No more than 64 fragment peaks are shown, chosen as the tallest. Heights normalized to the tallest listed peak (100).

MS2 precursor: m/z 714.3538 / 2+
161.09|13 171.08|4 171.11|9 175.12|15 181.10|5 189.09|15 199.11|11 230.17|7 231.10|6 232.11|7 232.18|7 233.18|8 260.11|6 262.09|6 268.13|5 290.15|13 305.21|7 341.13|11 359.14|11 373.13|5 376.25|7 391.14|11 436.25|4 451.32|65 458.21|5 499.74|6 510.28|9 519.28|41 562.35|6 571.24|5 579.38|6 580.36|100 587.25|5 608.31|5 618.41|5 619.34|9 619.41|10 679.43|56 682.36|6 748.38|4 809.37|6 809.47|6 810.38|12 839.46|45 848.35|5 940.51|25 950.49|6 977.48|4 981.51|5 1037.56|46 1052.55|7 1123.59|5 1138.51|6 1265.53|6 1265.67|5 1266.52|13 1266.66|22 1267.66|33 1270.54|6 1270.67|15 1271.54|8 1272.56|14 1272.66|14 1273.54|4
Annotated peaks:
580.36 → y2
451.32 → y1
679.43 → y3
1037.56 → y6
839.46 → y4
519.28 → y6^2
940.51 → y5
189.09 → b2
161.09 → a2
341.13 → internal PTC[Carbamidomethyl]-H2O
391.14 → b4
359.14 → internal PTC[Carbamidomethyl]
199.11 → internal PT
510.28 → y6-H2O^2
171.11 → internal PT-CO
305.21 → intact tag
232.11 → internal C[Carbamidomethyl]V-CO
260.11 → internal C[Carbamidomethyl]V
262.09 → internal TC[Carbamidomethyl]
562.35 → y2-H2O
373.13 → b4-H2O
181.10 → internal PT-H2O
458.21 → internal PTC[Carbamidomethyl]V
587.25 → internal PTC[Carbamidomethyl]VE
571.24 → b6-H2O
848.35 → b8
171.08 → b2-H2O
Putative peptide: TSSDPTC[Carbamidomethyl]VEK[TMTpro] [99%]
Mods: carbamidomethylation on C7 and a TMTpro tag on K10
Share of listed intensity explained: 62%
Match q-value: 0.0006
Precursor neutral mass: 1426.693 Da
Order not fixed by the main ion series: T1-S2, S3-D4

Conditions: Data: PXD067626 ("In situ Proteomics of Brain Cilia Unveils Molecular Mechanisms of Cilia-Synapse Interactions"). Species of origin: Mus musculus. Sample conditions: extract: streptavidin-enriched biotinylated proteins; fraction: fraction 2. Proteolysis: trypsin. Fragmentation was carried out by HCD.